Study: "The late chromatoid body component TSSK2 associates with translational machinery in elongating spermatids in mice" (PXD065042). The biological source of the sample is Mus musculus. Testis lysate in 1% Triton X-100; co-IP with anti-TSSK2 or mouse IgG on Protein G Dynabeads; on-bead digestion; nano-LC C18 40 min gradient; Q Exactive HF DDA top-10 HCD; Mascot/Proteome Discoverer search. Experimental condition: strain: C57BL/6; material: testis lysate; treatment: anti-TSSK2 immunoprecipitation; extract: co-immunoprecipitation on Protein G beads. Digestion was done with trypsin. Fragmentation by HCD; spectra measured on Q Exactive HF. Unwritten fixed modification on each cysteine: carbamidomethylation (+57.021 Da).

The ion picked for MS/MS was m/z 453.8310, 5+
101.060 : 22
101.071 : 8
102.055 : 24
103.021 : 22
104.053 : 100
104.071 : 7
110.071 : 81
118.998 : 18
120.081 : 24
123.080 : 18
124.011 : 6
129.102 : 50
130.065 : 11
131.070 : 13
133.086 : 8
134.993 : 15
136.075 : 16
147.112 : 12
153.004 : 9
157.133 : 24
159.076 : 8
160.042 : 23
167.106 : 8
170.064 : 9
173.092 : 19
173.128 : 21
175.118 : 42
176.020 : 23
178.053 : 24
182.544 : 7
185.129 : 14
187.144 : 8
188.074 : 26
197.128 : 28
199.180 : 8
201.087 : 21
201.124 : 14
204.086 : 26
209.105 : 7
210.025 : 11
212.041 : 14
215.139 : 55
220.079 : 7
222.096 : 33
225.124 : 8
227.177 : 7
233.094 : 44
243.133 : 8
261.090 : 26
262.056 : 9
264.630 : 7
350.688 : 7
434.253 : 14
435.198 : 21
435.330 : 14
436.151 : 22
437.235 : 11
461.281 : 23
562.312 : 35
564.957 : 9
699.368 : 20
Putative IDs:
1) MELAEAHSARDELLHQMKR (0.90)
Explained intensity: 34% | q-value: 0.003 | Organism: Mus musculus | Measured neutral mass: 2264.119 Da | Stretches of unproven order: M1-E2, L3-S8, A9-L14, M17-K18
Matched peaks: 175.118: y1; 434.253: y3; 562.312: y4; 699.368: y5; 261.090: b2; 435.198: b8++; 233.094: a2; 101.071: immonium Q; 102.055: immonium E; 104.053: immonium M; 110.071: immonium H